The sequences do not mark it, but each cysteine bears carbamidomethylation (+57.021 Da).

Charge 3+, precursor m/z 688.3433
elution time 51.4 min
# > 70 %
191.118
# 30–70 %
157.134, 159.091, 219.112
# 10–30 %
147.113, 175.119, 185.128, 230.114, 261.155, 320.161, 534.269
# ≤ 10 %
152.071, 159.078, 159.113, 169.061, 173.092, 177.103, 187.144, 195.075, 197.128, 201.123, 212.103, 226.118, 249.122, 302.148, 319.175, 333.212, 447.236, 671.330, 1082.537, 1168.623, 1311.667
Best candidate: AFTQGGFADLREVHSWNK
Match probability: 0.90
Next best: none close
Modifications: none
Formula: C93H135N27O27
Calculated mass: 2062.0021 Da
Precursor mass error: +2.9 ppm
Cleavages seen: 8 of 17
Observed mass: 2062.008 Da
Stretches of unproven order: A1-F2, Q4-D9, L10-V13
Interpreted peaks:
  147.11 y1
  159.09 imm(W)
  191.12 a2
  212.10 internal TQ-H2O
  219.11 b2
  230.11 internal TQ
  249.12 internal FT
  261.16 y2
  302.15 b3-H2O
  320.16 b3
  447.24 y3
  534.27 y4
  671.33 y5
  1168.62 y9

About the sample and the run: Taxonomy: Microbacterium sp. Cleavage enzyme: trypsin. Spectra were acquired on Q Exactive HF.